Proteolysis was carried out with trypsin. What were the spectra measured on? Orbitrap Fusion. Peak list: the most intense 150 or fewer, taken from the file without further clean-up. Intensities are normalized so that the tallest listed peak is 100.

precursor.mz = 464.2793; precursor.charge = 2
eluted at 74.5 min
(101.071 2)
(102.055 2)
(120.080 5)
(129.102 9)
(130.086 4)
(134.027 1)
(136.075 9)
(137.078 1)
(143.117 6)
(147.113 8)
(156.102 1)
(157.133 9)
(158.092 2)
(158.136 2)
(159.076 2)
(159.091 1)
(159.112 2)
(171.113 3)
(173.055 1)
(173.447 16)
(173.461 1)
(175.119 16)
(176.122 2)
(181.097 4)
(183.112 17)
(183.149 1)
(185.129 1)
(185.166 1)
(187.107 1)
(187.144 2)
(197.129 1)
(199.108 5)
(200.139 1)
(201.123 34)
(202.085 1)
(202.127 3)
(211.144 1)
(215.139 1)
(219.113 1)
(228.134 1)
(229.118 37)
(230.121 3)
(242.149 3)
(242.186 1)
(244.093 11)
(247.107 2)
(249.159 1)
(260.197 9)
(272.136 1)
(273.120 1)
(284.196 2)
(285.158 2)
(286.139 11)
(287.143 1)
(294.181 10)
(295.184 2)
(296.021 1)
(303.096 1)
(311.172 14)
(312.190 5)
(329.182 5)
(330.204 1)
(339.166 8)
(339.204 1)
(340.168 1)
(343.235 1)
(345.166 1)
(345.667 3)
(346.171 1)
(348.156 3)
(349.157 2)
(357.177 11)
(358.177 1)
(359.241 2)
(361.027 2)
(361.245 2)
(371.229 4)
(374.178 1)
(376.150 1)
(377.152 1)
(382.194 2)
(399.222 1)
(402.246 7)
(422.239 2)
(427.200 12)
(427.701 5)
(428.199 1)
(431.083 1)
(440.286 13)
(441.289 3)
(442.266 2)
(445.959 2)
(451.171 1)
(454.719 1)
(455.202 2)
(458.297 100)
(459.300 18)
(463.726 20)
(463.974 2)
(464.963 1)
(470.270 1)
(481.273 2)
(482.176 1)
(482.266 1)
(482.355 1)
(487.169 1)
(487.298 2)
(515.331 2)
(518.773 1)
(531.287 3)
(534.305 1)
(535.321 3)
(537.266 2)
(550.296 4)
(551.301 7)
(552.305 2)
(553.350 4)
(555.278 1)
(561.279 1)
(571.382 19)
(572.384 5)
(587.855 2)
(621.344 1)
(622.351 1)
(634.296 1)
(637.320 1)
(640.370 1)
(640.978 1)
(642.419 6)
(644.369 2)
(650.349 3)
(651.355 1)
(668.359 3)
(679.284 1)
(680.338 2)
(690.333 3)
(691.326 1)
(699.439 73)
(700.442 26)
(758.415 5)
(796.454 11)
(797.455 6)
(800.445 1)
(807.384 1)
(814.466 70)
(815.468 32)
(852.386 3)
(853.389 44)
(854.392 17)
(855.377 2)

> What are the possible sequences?
IDGAIPTIK (99%)

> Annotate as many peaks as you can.
129.102 y1-H2O, 130.086 y1-NH3, 147.113 y1, 157.133 internal AI-CO, 158.136 internal AI-CO isotope, 171.113 internal PT-CO, 173.055 internal DG, 181.097 internal PT-H2O, 183.149 internal IP-CO, 185.129 internal AI, 187.144 internal TI-CO, 197.129 internal TI-H2O, 199.108 internal PT, 201.123 a2, 202.127 a2 isotope, 211.144 internal IP, 215.139 internal TI, 229.118 b2, 230.121 b2 isotope, 242.149 internal GAI, 242.186 y2-H2O, 244.093 internal DGA, 260.197 y2, 286.139 b3, 287.143 b3 isotope, 294.181 internal IPT-H2O, 295.184 internal IPT-H2O isotope, 312.190 internal IPT, 329.182 a4, 339.166 b4-H2O, 339.204 internal GAIP, 340.168 b4-H2O isotope, 343.235 y3-H2O, 357.177 b4, 358.177 b4 isotope, 361.245 y3, 399.222 y8-NH3++, 440.286 y4-H2O, 441.289 y4-H2O isotope, 458.297 y4, 459.300 y4 isotope, 571.382 y5, 572.384 y5 isotope, 640.370 a7, 642.419 y6, 650.349 b7-H2O, 651.355 b7-H2O isotope, 668.359 b7, 699.439 y7, 700.442 y7 isotope, 796.454 y8-H2O, 797.455 y8-H2O isotope, 814.466 y8, 815.468 y8 isotope

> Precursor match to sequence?
The deviation from the calculated m/z of 464.2791 is +0.4 ppm.

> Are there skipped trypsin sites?
No site was missed.

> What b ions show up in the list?
b2, b3, b4 and b7.

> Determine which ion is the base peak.
Identity of m/z 458.297: y4 - the last 4 residues (PTIK), charge 1+.